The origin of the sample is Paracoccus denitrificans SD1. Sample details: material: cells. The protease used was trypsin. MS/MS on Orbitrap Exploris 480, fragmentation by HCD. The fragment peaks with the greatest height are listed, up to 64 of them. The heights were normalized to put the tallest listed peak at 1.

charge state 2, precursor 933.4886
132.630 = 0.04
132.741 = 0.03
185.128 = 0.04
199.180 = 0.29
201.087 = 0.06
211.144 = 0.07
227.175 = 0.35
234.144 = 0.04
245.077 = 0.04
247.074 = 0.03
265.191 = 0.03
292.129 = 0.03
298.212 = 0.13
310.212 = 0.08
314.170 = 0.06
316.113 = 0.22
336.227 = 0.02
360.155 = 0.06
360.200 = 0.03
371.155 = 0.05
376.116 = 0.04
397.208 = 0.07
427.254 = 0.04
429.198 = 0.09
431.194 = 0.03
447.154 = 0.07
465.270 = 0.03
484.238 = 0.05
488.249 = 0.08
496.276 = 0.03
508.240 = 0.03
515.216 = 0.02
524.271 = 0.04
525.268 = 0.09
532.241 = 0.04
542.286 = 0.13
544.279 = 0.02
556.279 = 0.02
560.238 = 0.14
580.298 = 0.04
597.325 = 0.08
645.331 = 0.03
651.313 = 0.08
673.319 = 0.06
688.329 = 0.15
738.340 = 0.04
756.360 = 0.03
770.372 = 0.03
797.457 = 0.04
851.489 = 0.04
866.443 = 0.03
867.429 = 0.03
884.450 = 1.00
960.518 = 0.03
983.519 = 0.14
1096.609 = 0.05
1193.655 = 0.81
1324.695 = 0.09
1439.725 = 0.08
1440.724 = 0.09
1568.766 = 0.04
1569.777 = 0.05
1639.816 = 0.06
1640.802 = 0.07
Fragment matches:
234.144  y2 +SK
397.208  y3 +Y
525.268  y4 +Q
688.329  y5 +Y
884.450  y7 +PV
983.519  y8 +V
1096.609  y9 +L
1193.655  y10 +P
1324.695  y11 +M
1439.725  y12 +D
1568.766  y13 +E
1639.816  y14 +A
227.175  b2 +IL
298.212  b3 +A
427.254  b4 +E
542.286  b5 +D
673.319  b6 +M
770.372  b7 +P
508.240  y4-17
866.443  y7-18
867.429  y7-17
524.271  b5-18
199.180  a2
645.331  a6
185.128  int(LA)
201.087  int(AE)
211.144  int(PL)
245.077  int(ED)
247.074  int(DM)
292.129  int(YQ)
310.212  int(PLV)
314.170  int(LAE)
316.113  int(AED)
376.116  int(EDM)
429.198  int(LAED)
447.154  int(AEDM)
488.249  int(PVYQ)
651.313  int(PVYQY)
738.340  int(PVYQYS)
1440.724  y12 13C
1569.777  y13 13C
Possible peptides: {"ILAEDMPLVPVYQYSK": 0.99}
Mods: none
Calculated monoisotopic mass: 1864.9645 Da
Matched intensity: 84%
Bond coverage: 12 of 15
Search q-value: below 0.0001
Observed mass: 1864.963 Da
Order taken from the database: P10-V11, S15-K16